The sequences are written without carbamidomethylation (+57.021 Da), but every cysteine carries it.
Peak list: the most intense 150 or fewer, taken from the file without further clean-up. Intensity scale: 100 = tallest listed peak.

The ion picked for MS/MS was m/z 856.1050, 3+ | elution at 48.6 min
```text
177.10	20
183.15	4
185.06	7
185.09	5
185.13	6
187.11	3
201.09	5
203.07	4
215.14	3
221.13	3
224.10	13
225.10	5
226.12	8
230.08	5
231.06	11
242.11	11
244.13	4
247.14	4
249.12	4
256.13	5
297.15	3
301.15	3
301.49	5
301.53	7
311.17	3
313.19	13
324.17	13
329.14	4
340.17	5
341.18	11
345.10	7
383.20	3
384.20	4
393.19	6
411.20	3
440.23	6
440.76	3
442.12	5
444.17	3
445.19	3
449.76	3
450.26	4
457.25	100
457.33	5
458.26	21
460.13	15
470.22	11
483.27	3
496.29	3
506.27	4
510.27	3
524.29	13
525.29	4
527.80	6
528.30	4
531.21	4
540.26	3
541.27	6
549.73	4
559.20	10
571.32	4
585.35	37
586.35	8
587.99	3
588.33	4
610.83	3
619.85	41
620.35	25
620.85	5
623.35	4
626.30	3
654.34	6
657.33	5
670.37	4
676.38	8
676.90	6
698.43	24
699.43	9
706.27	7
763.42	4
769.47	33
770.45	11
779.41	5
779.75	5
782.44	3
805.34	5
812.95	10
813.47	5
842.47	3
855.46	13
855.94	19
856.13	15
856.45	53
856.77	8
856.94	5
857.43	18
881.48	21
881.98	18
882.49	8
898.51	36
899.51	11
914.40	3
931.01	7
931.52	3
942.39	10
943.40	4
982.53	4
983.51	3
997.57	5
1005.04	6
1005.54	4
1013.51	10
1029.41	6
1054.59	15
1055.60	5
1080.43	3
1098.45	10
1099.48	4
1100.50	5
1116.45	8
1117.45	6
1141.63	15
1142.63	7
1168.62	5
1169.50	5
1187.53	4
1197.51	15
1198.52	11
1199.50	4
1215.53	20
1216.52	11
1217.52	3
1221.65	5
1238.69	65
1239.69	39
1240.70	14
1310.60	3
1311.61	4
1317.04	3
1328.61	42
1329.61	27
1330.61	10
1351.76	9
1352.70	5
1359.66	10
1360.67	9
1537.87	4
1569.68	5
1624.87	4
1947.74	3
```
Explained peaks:
y4 457.25
y5 585.35
y6 698.43
y7 769.47
y8 898.51
y8++ 449.76
y9 997.57
y10 1054.59
y10++ 527.80
y11 1141.63
y11++ 571.32
y12 1238.69
y12++ 619.85
y13 1351.76
y13++ 676.38
y15 1537.87
y16 1624.87
y16++ 812.95
y17++ 881.48
y18++ 931.01
y23++ 1168.62
b2 231.06
b4 345.10
b5 460.13
b6 559.20
b7 706.27
b8 805.34
b9 942.39
b10 1029.41
b11 1116.45
b12 1215.53
b13 1328.61
y4-NH3 440.23
y8-H2O++ 440.76
y12-NH3 1221.65
y12-H2O++ 610.83
b5-H2O 442.12
b11-H2O 1098.45
b11-H2O++ 549.73
b12-H2O 1197.51
b13-H2O 1310.60
a2 203.07
a6 531.21
a9 914.40
a12 1187.53
internal-PS 185.09
internal-AL 185.13
internal-SV 187.11
internal-EA 201.09
internal-PSG-H2O 224.10
internal-HS 225.10
internal-SGV-H2O 226.12
internal-DGG 230.08
internal-PSG 242.11
internal-SGV 244.13
internal-VF 247.14
internal-GGDV 329.14
internal-PSGV 341.18
internal-VHSS 411.20
internal-PSGVE 470.22
internal-VFVH 483.27
y4 isotope 458.26
y10++ isotope 528.30
y5 isotope 586.35
y12++ isotope 620.35
y12++ 2nd isotope 620.85
y6 isotope 699.43
y17++ isotope 881.98
y17++ 2nd isotope 882.49
y8 isotope 899.51
y18++ isotope 931.52
b9 isotope 943.40
y10 isotope 1055.60
b11 isotope 1117.45
y11 isotope 1142.63
b12-H2O isotope 1198.52
y12 isotope 1239.69
y12 2nd isotope 1240.70
b13-H2O isotope 1311.61
b13 isotope 1329.61
b13 2nd isotope 1330.61
Call: DDGGDVFVHSSVLPSGVEALKPGQR
Estimated probability: 99%
Chemical formula: C111H176N32O38
Intensity explained: 68%
Cleavages seen: 19 of 24
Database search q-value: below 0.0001
Measured neutral mass: 2565.293 Da
Residues the ladder does not order: P22-R25

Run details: Species sampled: Streptomyces peucetius subsp. caesius. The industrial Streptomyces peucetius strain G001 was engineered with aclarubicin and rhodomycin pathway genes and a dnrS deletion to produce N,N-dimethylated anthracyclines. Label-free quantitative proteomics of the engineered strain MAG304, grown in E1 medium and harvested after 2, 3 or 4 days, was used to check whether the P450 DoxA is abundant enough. The digestion used trypsin. The peptide ions were fragmented by HCD; the mass spectrometer was Q Exactive HF.